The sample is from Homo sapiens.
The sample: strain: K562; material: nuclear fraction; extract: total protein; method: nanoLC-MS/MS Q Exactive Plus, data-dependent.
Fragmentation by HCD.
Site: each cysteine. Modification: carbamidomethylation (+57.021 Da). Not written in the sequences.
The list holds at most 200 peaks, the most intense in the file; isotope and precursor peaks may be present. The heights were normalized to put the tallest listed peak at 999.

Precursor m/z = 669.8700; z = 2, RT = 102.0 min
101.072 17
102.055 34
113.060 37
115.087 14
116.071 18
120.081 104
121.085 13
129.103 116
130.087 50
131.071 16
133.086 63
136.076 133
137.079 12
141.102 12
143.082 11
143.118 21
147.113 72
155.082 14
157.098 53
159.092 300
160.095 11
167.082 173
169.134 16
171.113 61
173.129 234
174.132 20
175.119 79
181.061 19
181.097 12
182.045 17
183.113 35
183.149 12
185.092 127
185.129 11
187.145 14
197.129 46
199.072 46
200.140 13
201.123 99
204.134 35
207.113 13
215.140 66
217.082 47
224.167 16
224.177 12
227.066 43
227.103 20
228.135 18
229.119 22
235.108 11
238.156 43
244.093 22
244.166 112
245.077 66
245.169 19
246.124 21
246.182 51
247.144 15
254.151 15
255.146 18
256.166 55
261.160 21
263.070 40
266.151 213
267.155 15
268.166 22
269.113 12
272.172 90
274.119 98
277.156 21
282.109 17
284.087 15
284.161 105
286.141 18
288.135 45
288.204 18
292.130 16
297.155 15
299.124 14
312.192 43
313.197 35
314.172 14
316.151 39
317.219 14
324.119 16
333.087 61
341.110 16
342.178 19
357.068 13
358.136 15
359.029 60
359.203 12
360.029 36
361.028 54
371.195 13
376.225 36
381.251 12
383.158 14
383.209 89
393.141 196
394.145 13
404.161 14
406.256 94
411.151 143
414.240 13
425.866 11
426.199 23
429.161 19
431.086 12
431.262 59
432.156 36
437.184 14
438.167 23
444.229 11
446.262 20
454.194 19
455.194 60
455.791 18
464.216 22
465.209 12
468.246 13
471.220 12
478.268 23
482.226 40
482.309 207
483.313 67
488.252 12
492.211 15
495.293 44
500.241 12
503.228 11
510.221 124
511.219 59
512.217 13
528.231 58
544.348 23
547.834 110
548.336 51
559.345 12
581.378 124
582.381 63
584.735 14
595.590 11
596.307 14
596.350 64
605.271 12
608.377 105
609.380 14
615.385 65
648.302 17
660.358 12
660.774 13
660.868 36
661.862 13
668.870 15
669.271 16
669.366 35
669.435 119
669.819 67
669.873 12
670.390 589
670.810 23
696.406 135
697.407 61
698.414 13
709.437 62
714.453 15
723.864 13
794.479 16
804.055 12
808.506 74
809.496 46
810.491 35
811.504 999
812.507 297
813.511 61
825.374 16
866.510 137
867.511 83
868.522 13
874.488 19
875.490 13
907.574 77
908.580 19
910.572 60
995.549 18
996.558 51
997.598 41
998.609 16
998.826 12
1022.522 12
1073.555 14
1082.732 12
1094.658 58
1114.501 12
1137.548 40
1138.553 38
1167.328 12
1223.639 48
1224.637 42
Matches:
#1 EDPSVPVALNIGK, probability 0.99
Mods: none; Theoretical neutral mass: 1337.7191 Da; Precursor error: +4.8 ppm; Explained intensity: 33%; Cleavages seen: 11 of 12; Precursor neutral mass: 1337.725 Da
Peak labels: y1 147.113 | y2 204.134 | y3 317.219 | y4 431.262 | y5 544.348 | y6 615.385 | y7 714.453 | y8 811.504 | y8++ 406.256 | y9 910.572 | y9++ 455.791 | y10 997.598 | y11 1094.658 | y11++ 547.834 | b2 245.077 | b4 429.161 | b5 528.231 | b10 1022.522 | y1-H2O 129.103 | y1-NH3 130.087 | y4-NH3 414.240 | y8-NH3 794.479 | b2-H2O 227.066 | b3-H2O 324.119 | b4-H2O 411.151 | b5-H2O 510.221 | a1 102.055 | a2 217.082 | p-H2O++ 660.868 | int. PSV-H2O 266.151 | int. PVA 268.166 | int. PSV 284.161 | int. PVAL 381.251 | int. PVALN 495.293 | int. PVALNI 608.377 | int. PSV-H2O isotope 267.155 | y11++ isotope 548.336 | int. PVALNI isotope 609.380 | y8 isotope 812.507 | y8 2nd isotope 813.511 | y10 isotope 998.609